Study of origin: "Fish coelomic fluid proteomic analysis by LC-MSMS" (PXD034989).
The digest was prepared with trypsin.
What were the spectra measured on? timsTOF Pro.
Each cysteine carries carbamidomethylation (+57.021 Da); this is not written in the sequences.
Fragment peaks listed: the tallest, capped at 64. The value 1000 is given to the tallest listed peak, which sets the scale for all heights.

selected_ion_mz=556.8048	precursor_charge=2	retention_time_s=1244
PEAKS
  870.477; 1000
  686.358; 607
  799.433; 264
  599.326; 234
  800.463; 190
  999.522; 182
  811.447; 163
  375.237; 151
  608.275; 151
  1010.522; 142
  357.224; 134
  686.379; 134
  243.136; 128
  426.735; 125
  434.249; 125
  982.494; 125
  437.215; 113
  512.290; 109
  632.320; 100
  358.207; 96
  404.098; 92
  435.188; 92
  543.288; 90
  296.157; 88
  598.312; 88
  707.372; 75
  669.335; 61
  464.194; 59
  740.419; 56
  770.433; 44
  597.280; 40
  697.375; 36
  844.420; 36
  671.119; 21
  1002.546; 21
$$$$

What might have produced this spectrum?
LEALSSHSIR
How sure: very strong, 99%

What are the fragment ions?
243.136 b2, 296.157 b3-H2O, 357.224 y3-H2O, 358.207 y3-NH3, 375.237 y3, 426.735 y8-H2O²⁺, 512.290 y4, 599.326 y5, 669.335 y6-NH3, 686.358 y6, 799.433 y7, 870.477 y8, 982.494 y9-NH3, 999.522 y9

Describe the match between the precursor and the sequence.
Error -3.2 ppm vs. calculated m/z 556.8066.

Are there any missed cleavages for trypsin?
Missed cleavages: none.